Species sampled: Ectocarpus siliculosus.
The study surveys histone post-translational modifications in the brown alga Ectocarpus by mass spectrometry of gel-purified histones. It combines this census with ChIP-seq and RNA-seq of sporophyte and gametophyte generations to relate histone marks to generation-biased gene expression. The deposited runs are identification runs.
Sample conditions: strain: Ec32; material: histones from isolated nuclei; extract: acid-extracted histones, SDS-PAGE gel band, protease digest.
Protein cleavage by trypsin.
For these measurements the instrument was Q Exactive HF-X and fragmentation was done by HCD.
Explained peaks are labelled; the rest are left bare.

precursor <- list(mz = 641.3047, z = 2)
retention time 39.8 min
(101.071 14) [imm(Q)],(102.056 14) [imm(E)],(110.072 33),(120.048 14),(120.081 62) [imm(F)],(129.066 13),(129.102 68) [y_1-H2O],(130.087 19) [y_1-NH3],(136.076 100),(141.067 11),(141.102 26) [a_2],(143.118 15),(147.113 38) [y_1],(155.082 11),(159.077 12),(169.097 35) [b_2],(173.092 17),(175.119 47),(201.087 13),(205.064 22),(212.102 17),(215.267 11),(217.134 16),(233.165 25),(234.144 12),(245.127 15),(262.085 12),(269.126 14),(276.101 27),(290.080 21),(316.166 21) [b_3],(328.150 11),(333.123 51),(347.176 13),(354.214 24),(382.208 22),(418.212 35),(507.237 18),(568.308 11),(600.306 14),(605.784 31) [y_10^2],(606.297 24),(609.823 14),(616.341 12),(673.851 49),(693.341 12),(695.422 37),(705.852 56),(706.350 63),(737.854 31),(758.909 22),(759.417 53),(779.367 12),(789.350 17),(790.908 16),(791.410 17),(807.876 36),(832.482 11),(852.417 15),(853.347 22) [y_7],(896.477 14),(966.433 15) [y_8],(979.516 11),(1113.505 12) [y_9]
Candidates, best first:
* APFIM(ox)AQEC(cam)AK 0.99
Formula: C55H88N14O17S2
Mass error: +4.3 ppm
Cleavages seen: 5 of 10
Stretches of unproven order: M5-A10